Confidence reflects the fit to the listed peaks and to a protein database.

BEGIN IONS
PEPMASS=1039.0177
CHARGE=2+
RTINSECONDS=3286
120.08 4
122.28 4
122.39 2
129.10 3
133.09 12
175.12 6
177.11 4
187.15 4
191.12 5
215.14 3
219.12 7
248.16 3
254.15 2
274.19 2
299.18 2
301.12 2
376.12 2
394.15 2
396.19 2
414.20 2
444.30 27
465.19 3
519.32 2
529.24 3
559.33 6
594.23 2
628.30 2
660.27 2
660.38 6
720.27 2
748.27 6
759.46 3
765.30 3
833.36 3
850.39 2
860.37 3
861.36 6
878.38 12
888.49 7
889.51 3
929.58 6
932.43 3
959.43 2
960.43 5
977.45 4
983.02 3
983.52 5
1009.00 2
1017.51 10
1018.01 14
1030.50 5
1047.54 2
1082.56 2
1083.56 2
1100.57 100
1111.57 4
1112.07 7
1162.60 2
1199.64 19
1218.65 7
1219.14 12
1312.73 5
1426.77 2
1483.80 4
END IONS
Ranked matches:
1) AFMDEGNLVPDEVTN(deam)GIVR 99%
PTMs: deamidation on N15
Molecular formula: C89H141N23O32S
Calculated mass: 2075.9834 Da
Bond coverage: 13 of 18
From protein: Adenylate kinase (adk, A0A1D2KD15)
Residues: 51-69
Species: Brochothrix thermosphacta
Annotation:
ion	m/z
immonium F	120.08
y1	175.12
a2	191.12
b2	219.12
y2	274.19
int(EGN)	301.12
int(MDE)	376.12
int(FMD)	394.15
int(EGNL)	414.20
y4	444.30
b4	465.19
y5	559.33
b5	594.23
y6	660.38
b7-NH3	748.27
b7	765.30
a8	850.39
b8-H2O	860.37
b8-NH3	861.36
b8	878.38
y8	888.49
b9-NH3	960.43
b9	977.45
prec-NH3^2+	1030.50
y10-H2O	1082.56
y10	1100.57
y11	1199.64
y12	1312.73
y13	1426.77
y14	1483.80

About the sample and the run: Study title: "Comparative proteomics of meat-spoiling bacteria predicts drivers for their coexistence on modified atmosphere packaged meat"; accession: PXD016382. The sample: material: bacterial cells; medium: meat simulation medium; time: exponential growth phase. Proteins were subjected to digestion with trypsin. Data were collected with HCD fragmentation on Q Exactive HF-X.